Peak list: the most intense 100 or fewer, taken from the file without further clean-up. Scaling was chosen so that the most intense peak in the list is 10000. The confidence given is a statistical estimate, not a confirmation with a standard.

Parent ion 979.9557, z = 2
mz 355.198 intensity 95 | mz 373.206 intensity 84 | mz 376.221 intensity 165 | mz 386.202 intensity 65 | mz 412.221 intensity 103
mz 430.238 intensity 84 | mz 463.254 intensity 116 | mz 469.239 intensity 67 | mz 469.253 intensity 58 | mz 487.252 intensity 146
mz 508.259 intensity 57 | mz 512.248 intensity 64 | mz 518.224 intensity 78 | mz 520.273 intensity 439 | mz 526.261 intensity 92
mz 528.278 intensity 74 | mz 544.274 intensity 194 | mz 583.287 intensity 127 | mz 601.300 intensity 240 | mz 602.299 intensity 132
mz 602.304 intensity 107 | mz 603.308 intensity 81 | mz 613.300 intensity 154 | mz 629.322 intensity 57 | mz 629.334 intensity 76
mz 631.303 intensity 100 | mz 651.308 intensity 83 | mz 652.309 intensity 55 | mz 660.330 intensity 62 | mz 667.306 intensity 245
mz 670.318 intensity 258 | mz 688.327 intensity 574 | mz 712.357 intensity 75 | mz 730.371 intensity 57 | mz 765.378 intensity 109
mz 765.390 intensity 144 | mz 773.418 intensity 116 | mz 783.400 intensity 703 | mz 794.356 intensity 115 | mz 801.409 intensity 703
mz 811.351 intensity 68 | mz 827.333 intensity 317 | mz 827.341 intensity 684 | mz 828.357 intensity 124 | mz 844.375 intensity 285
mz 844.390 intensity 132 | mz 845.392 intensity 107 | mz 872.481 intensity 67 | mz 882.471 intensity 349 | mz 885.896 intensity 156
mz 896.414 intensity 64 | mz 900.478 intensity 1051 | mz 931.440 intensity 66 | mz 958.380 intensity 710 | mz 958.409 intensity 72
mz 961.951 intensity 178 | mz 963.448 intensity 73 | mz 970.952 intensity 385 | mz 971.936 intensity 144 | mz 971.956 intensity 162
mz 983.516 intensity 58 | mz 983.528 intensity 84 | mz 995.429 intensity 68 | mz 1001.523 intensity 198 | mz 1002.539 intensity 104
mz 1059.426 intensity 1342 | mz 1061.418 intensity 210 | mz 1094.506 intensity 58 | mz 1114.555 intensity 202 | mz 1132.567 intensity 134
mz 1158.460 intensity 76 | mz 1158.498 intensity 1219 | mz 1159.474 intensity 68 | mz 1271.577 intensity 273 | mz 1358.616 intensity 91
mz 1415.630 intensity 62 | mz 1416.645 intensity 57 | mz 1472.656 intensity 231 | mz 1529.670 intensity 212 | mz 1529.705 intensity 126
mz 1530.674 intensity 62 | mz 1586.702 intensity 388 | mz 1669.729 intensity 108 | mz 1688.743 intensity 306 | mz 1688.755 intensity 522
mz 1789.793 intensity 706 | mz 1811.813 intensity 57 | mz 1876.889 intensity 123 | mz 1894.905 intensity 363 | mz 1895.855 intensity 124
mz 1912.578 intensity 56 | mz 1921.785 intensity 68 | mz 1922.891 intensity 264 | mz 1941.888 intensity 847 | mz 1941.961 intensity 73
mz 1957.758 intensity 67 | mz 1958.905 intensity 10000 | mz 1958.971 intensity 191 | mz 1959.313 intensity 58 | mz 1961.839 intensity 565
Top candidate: AVTTGGGGSIVTMC[Carbamidomethyl]M[Oxidation]GSGATK
Chance of being right: 99%
Competing matches: nothing close
Chemical formula: C77H135N23O30S3 | Matched intensity: 74% | Bond coverage: 15 of 20 | Neutral mass: 1957.897 Da
Ion assignments:
* 355.198 = b4-H2O
* 373.206 = b4
* 376.221 = y4
* 412.221 = b5-H2O
* 463.254 = y5
* 469.239 = b6-H2O
* 487.252 = b6
* 520.273 = y6
* 526.261 = b7-H2O
* 544.274 = b7
* 583.287 = b8-H2O
* 601.300 = b8
* 602.299 = b8 13C
* 602.304 = b8 13C
* 603.308 = y7-CH4SO
* 660.330 = a9
* 667.306 = y7
* 670.318 = b9-H2O
* 688.327 = b9
* 773.418 = a10
* 783.400 = b10-H2O
* 801.409 = b10
* 827.341 = y8
* 844.375 = y18++
* 872.481 = a11
* 882.471 = b11-H2O
* 885.896 = y19-H2O++
* 900.478 = b11
* 958.380 = y9
* 970.952 = prec-H2O++
* 983.516 = b12-H2O
* 995.429 = y10-CH4SO
* 1001.523 = b12
* 1059.426 = y10
* 1114.555 = b13-H2O
* 1132.567 = b13
* 1158.498 = y11
* 1271.577 = y12
* 1358.616 = y13
* 1415.630 = y14
* 1416.645 = y14 13C
* 1472.656 = y15
* 1529.670 = y16
* 1530.674 = y16 13C
* 1586.702 = y17
* 1669.729 = y18-H2O
* 1958.905 = prec

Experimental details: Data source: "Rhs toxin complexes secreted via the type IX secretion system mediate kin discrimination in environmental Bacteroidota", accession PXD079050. The sample under study is from Chryseobacterium nematophagum. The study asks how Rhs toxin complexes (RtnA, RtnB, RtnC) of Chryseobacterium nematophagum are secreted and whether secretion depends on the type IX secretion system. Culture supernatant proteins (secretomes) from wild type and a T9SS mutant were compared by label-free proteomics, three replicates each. Proteins were digested with trypsin. MS instrument: timsTOF HT.